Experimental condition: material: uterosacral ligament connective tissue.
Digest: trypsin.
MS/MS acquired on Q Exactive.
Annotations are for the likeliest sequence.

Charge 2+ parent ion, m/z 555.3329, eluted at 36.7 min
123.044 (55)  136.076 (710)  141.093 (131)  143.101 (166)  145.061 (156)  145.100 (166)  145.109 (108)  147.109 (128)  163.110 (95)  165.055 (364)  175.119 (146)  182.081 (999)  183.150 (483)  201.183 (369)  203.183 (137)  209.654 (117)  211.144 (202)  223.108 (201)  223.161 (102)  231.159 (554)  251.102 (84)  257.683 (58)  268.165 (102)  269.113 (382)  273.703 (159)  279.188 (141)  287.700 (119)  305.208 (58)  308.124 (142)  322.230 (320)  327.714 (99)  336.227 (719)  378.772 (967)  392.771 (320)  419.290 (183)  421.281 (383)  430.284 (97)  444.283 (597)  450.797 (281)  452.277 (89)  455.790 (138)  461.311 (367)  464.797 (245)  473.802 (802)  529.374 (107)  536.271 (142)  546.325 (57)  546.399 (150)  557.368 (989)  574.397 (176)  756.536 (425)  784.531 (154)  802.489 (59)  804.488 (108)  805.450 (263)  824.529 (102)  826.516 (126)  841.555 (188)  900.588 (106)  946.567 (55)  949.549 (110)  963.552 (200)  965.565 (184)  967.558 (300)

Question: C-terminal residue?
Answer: Tyrosine, Y.

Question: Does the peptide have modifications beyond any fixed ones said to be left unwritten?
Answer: Reportable modification: yes; an iTRAQ 8-plex tag on the N-terminus.

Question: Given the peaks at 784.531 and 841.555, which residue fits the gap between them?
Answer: The distance between the peaks is 57.024, which fits the residue mass of glycine (G), 57.021.

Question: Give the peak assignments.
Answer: 182.08 -> y1+ +Y, 269.11 -> y2+ +S, 536.27 -> y5+ +PIG, 461.31 -> b1+ +[iTRAQ8plex]-R, 574.40 -> b2+ +L, 784.53 -> b4+ +PI, 392.77 -> b4++, 841.56 -> b5+ +G, 421.28 -> b5++, 464.80 -> b6++ +S, 251.10 -> y2-H2O+, 308.12 -> y3-H2O+, 557.37 -> b2-NH3+, 824.53 -> b5-NH3+, 455.79 -> b6-H2O++, 546.40 -> a2+, 756.54 -> a4+, 546.33 -> parent-H2O++, 268.17 -> internal PIG, 136.08 -> imm. Y

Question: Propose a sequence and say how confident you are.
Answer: [iTRAQ8plex]-RLPIGSY
Probability correct: 95%